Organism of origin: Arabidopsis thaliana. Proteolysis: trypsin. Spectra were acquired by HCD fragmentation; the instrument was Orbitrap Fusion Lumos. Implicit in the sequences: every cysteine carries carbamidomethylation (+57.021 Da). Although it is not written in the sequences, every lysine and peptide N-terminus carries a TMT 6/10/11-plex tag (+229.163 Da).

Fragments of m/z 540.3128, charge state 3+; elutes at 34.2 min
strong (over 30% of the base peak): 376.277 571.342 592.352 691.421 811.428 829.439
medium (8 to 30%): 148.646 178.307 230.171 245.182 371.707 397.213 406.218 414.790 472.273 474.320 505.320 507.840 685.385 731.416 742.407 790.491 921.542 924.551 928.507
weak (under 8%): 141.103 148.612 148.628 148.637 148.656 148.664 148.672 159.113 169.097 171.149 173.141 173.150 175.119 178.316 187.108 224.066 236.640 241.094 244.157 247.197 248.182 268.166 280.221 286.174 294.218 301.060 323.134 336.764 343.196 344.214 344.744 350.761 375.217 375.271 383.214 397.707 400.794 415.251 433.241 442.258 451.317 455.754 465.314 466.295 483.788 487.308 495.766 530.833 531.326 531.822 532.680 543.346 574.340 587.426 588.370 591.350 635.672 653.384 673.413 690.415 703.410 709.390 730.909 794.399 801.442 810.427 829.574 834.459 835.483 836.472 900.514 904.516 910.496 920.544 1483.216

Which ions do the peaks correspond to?
internal SV-CO 159.113, internal SV-H2O 169.097, internal SV 187.108, cleaved tag 230.171, y2-H2O(2+) 244.157, internal SVV-H2O 268.166, internal SVV 286.174, internal GSVV 343.196, b1 344.214, y1 376.277, b2 415.251, b3 472.273, y2-H2O 487.308, y2 505.320, a4 543.346, b4 571.342, y3-H2O 574.340, y3 592.352, y4-H2O 673.413, b5 685.385, y4 691.421, b6 742.407, y5 790.491, a7 801.442, b7-H2O 811.428, b7 829.439, a8 900.514, b8-H2O 910.496, b8 928.507

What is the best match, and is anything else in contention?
{"NAGVNGSVVSEK": "99%"}

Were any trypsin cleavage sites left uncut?
Zero.

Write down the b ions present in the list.
b1, b2, b3, b4, b5, b6, b7 and b8.

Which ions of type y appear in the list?
y1, y2, y3, y4 and y5.